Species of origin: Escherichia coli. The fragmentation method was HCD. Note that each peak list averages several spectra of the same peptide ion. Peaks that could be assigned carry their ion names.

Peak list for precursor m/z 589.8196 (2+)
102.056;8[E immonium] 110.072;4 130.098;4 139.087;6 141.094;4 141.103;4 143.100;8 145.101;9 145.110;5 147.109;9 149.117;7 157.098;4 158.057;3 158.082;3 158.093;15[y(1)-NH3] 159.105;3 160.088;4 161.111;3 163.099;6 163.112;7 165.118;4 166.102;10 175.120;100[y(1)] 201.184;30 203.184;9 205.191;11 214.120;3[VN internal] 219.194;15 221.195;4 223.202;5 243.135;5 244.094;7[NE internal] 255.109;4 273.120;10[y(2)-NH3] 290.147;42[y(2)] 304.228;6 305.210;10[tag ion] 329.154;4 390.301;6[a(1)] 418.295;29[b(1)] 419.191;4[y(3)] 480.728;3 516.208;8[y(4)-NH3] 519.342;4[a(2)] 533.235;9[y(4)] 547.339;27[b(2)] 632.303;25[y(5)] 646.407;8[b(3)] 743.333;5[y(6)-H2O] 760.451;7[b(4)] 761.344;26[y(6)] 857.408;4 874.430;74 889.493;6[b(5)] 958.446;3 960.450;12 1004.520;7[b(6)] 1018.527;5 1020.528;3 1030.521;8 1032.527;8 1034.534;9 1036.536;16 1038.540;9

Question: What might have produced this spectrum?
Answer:
#1 [iTRAQ8plex]-LEVNEDR: 99%

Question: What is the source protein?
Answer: Chaperone protein ClpB (clpB, P63284), residues 846 to 852.

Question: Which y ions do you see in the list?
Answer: y1, y2, y3, y4, y5 and y6.